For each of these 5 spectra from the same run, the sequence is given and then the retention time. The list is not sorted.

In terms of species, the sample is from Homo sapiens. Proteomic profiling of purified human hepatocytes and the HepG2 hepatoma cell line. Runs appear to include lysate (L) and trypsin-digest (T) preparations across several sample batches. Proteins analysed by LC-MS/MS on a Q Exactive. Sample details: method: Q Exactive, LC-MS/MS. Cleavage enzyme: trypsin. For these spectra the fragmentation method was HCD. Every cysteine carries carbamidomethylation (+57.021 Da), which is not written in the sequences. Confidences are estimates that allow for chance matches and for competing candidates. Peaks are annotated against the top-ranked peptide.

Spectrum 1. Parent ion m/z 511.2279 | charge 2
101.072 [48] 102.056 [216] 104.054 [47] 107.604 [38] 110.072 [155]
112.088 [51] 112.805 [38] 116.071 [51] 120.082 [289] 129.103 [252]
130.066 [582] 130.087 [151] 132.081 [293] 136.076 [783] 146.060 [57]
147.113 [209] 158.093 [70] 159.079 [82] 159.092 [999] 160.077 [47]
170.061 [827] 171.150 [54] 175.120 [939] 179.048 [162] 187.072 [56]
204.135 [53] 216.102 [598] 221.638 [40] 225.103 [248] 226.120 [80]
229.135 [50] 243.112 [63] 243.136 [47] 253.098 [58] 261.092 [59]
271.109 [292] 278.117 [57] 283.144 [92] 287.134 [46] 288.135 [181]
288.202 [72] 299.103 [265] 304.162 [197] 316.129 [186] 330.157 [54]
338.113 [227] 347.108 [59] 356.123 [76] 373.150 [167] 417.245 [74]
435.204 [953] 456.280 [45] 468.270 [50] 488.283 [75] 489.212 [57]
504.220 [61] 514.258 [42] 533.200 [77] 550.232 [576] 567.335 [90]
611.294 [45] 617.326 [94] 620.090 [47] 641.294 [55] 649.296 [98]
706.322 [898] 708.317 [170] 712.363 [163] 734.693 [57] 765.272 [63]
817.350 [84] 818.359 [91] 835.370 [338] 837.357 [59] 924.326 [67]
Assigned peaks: [(175.120, "y1 +R"), (304.162, "y2 +E"), (435.204, "y3 +M"), (550.232, "y4 +N(deam)"), (649.296, "y5 +V"), (706.322, "y6 +G"), (835.370, "y7 +E"), (316.129, "b2 +WE"), (373.150, "b3 +G"), (158.093, "y1-NH3"), (287.134, "y2-NH3"), (533.200, "y4-NH3"), (817.350, "y7-H2O"), (288.135, "a2"), (159.079, "int. EG-CO"), (187.072, "int. EG"), (261.092, "int. ME"), (102.056, "E immonium"), (104.054, "M immonium"), (112.088, "R-NH3 immonium"), (159.092, "W immonium")]
Assignment: WEGVN(deam)MER
Estimated confidence: 0.99
Elution time: 75.8 minutes

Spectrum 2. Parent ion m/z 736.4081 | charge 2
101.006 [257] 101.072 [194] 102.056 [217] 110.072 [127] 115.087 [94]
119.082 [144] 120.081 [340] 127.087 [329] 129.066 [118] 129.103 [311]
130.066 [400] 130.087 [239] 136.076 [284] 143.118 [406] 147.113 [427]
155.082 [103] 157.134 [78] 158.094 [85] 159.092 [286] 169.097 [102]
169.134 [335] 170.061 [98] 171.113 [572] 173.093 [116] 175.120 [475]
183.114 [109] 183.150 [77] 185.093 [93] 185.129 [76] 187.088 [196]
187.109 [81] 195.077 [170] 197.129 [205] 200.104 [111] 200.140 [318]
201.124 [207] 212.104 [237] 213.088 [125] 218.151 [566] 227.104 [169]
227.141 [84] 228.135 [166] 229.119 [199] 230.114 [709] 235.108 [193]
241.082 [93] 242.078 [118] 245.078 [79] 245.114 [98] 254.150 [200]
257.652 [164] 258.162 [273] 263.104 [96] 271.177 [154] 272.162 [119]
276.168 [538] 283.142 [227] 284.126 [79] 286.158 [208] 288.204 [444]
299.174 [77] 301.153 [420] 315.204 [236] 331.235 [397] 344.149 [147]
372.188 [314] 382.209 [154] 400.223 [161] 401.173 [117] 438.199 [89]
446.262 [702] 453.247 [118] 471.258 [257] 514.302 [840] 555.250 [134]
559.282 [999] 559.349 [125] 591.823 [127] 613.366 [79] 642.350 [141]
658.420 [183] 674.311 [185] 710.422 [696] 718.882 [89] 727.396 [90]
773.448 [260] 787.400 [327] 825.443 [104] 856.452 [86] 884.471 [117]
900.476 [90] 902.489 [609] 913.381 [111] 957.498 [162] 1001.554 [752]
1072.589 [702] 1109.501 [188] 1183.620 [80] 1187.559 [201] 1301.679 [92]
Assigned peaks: [(147.113, "y1 +K"), (218.151, "y2 +A"), (331.235, "y3 +I"), (446.262, "y4 +N(deam)"), (559.349, "y5 +L"), (658.420, "y6 +V"), (773.448, "y7 +D"), (902.489, "y8 +E"), (1001.554, "y9 +V"), (1072.589, "y10 +A"), (1301.679, "y12 +TQ"), (171.113, "b2 +VA"), (272.162, "b3 +T"), (400.223, "b4 +Q"), (471.258, "b5 +A"), (129.103, "y1-H2O"), (130.087, "y1-NH3"), (200.140, "y2-H2O"), (201.124, "y2-NH3"), (884.471, "y8-H2O"), (1183.620, "y11-NH3"), (591.823, "y11-H2O^2+"), (642.350, "y12-H2O^2+"), (254.150, "b3-H2O"), (382.209, "b4-H2O"), (453.247, "b5-H2O"), (143.118, "a2"), (727.396, "precursor-H2O^2+"), (283.142, "int. ATQ-H2O"), (299.174, "int. QAV"), (301.153, "int. ATQ"), (344.149, "int. VED"), (372.188, "int. ATQA"), (101.072, "Q immonium"), (102.056, "E immonium")]
Assignment: VATQAVEDVLN(deam)IAK
Estimated confidence: 0.99
Elution time: 126.8 minutes

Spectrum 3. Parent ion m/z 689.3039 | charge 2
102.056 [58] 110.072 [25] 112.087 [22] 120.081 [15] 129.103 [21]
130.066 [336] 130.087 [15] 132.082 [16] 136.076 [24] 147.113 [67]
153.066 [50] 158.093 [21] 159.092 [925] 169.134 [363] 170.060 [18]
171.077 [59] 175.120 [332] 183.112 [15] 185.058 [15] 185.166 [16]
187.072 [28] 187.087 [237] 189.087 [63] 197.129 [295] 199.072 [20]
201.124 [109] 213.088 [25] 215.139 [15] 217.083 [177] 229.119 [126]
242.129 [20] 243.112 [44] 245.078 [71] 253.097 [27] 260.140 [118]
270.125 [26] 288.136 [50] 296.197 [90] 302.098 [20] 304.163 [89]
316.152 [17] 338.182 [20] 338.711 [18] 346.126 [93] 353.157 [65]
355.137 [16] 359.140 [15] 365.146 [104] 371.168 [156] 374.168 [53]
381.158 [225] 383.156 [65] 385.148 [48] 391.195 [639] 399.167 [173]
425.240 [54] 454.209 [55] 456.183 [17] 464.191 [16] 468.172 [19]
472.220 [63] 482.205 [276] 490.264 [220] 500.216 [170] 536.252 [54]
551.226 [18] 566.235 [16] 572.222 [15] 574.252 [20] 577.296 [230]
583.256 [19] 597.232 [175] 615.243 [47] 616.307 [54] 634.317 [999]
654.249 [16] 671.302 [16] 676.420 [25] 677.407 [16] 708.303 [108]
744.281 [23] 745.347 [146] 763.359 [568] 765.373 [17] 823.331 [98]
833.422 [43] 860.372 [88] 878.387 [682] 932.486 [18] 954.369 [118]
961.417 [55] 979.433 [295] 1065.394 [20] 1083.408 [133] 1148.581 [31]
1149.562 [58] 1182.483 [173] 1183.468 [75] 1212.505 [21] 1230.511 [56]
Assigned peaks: [(175.120, "y1 +R"), (304.163, "y2 +E"), (391.195, "y3 +S"), (490.264, "y4 +V"), (577.296, "y5 +S"), (634.317, "y6 +G"), (763.359, "y7 +E"), (878.387, "y8 +D"), (979.433, "y9 +T"), (583.256, "y10^2+ +W"), (213.088, "b2 +(pyro)-QT"), (399.167, "b3 +W"), (500.216, "b4 +T"), (615.243, "b5 +D"), (744.281, "b6 +E"), (158.093, "y1-NH3"), (374.168, "y3-NH3"), (616.307, "y6-H2O"), (745.347, "y7-H2O"), (860.372, "y8-H2O"), (961.417, "y9-H2O"), (574.252, "y10-H2O^2+"), (381.158, "b3-H2O"), (482.205, "b4-H2O"), (597.232, "b5-H2O"), (472.220, "a4"), (187.072, "int. EG"), (189.087, "int. TD-CO"), (199.072, "int. TD-H2O"), (217.083, "int. TD"), (245.078, "int. DE"), (260.140, "int. TW-CO"), (270.125, "int. TW-H2O"), (288.136, "int. TW"), (302.098, "int. DEG"), (316.152, "int. VSE"), (346.126, "int. TDE"), (102.056, "E immonium"), (112.087, "R-NH3 immonium"), (159.092, "W immonium")]
Assignment: (pyro)-QTWTDEGSVSER
Estimated confidence: 0.99
Elution time: 85.3 minutes

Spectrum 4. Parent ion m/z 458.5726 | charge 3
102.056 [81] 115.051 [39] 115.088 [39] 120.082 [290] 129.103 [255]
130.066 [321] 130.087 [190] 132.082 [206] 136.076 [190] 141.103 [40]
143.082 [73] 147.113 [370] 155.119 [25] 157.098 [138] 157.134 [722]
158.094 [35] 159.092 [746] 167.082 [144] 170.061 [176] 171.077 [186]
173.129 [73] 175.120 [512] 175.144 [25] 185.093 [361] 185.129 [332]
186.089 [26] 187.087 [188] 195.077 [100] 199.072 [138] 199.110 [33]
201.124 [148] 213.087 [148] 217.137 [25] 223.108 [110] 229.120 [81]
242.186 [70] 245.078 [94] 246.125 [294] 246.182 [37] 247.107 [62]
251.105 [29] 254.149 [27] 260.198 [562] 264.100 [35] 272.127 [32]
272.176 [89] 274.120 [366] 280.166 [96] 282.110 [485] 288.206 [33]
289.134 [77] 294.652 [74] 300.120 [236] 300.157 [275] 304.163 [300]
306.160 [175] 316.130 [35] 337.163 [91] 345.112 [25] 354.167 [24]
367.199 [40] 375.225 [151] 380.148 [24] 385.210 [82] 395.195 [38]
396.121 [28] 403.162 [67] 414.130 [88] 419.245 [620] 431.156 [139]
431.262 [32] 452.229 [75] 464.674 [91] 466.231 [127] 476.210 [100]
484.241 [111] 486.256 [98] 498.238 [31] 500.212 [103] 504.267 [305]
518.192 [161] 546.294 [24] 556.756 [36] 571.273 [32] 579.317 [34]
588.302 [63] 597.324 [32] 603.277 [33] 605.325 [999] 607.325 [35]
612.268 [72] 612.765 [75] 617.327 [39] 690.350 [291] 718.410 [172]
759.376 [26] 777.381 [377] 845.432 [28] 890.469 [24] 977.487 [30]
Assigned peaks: [(147.113, "y1 +K"), (260.198, "y2 +I"), (375.225, "y3 +D"), (504.267, "y4 +E"), (690.350, "y5 +W"), (777.381, "y6 +S"), (890.469, "y7 +I"), (977.487, "y8 +S"), (185.129, "b2 +AI"), (300.157, "b3 +D"), (484.241, "b5 +PS"), (597.324, "b6 +I"), (129.103, "y1-H2O"), (130.087, "y1-NH3"), (242.186, "y2-H2O"), (486.256, "y4-H2O"), (337.163, "y5-NH3^2+"), (759.376, "y6-H2O"), (466.231, "b5-H2O"), (579.317, "b6-H2O"), (157.134, "a2"), (282.110, "int. DPS-H2O"), (300.120, "int. DPS"), (385.210, "int. PSIS"), (403.162, "int. SWE"), (431.156, "int. WED"), (518.192, "int. SWED"), (102.056, "E immonium"), (159.092, "W immonium")]
Assignment: AIDPSISWEDIK
Estimated confidence: 0.99
Elution time: 139.5 minutes

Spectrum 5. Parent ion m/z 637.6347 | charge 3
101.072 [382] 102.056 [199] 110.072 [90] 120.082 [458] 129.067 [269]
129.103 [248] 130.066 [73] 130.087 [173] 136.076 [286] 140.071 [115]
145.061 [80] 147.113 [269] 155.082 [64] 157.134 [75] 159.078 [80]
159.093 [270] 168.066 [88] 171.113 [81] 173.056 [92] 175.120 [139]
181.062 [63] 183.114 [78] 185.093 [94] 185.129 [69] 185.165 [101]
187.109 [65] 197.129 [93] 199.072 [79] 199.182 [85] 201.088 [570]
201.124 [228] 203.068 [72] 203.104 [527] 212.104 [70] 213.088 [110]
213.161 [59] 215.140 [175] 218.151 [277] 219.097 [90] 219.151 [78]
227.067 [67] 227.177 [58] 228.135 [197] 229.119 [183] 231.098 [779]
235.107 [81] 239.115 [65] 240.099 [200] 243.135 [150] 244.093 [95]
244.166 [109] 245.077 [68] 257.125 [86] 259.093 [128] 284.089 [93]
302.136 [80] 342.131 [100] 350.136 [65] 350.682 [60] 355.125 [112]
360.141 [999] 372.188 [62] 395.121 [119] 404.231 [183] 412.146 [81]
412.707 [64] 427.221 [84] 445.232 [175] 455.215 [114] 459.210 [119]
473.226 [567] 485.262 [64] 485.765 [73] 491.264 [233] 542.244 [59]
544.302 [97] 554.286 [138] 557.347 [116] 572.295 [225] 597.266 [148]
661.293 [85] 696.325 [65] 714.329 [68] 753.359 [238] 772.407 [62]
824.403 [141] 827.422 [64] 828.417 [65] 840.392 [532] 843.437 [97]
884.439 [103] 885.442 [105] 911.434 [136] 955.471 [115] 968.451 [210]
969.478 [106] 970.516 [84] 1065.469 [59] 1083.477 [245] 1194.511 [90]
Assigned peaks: [(147.113, "y1 +K"), (218.151, "y2 +A"), (404.231, "y3 +W"), (491.264, "y4 +S"), (753.359, "y6 +DF"), (840.392, "y7 +S"), (911.434, "y8 +A"), (968.451, "y9 +G"), (1083.477, "y10 +N(deam)"), (542.244, "y10^2+"), (231.098, "b2 +TE"), (360.141, "b3 +E"), (473.226, "b4 +I"), (572.295, "b5 +V"), (828.417, "b7 +QQ"), (129.103, "y1-H2O"), (130.087, "y1-NH3"), (201.124, "y2-NH3"), (1065.469, "y10-H2O"), (1194.511, "y11-NH3"), (597.266, "y11-H2O^2+"), (661.293, "y12-H2O^2+"), (213.088, "b2-H2O"), (342.131, "b3-H2O"), (455.215, "b4-H2O"), (554.286, "b5-H2O"), (203.104, "a2"), (445.232, "a4"), (544.302, "a5"), (129.067, "int. GA"), (145.061, "int. N(deam)G-CO"), (159.078, "int. AS"), (173.056, "int. N(deam)G"), (185.165, "int. IV-CO"), (203.068, "int. SD"), (213.161, "int. IV"), (215.140, "int. EI-CO"), (228.135, "int. VQ"), (235.107, "int. FS"), (243.135, "int. EI"), (244.093, "int. QN(deam)"), (257.125, "int. QQ"), (259.093, "int. EE"), (350.136, "int. SDF"), (101.072, "Q immonium"), (102.056, "E immonium"), (120.082, "F immonium"), (159.093, "W immonium")]
Assignment: TEEIVQQN(deam)GASDFSWAK
Estimated confidence: 0.99
Elution time: 126.2 minutes